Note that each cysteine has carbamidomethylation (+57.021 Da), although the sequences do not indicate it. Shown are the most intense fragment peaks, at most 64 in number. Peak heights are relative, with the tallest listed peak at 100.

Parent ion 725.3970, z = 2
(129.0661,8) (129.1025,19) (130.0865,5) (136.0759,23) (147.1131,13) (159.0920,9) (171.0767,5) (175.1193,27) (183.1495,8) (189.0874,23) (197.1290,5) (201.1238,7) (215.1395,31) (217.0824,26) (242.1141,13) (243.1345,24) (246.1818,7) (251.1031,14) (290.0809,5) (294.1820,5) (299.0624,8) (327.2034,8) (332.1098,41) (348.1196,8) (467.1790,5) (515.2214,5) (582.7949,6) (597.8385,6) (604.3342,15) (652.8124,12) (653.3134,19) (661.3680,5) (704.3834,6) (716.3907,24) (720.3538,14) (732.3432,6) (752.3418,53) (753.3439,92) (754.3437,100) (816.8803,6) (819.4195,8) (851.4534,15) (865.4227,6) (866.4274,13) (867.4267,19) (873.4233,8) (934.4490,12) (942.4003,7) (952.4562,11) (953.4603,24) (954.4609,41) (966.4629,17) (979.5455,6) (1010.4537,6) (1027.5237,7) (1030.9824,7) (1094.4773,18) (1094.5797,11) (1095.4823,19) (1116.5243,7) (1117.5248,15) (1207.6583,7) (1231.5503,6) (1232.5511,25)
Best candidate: EIIDKFTEEVVK
Reliability: 0.99
Modifications: none; Mass error: +2.2 ppm; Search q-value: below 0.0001; Neutral mass: 1448.779 Da; Stretches of unproven order: E1-I2, T7-V10
Labelled peaks: 147.1131 y1, 246.1818 y2, 704.3834 y6, 851.4534 y7, 979.5455 y8, 1094.5797 y9, 1207.6583 y10, 604.3342 y10++, 243.1345 b2, 129.1025 y1-H2O, 130.0865 y1-NH3, 215.1395 a2, 716.3907 parent-H2O++
Another precursor seems to contribute: SEDYSLPAYMDR (2+, m/z 723.82): 175.1193 y1, 217.0824 b2, 332.1098 b3, 752.3418 y6, 865.4227 y7, 952.4562 y8

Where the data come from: The analysed material came from Cricetulus griseus. Cleaved with trypsin. Spectra from Orbitrap Eclipse, fragmentation method HCD.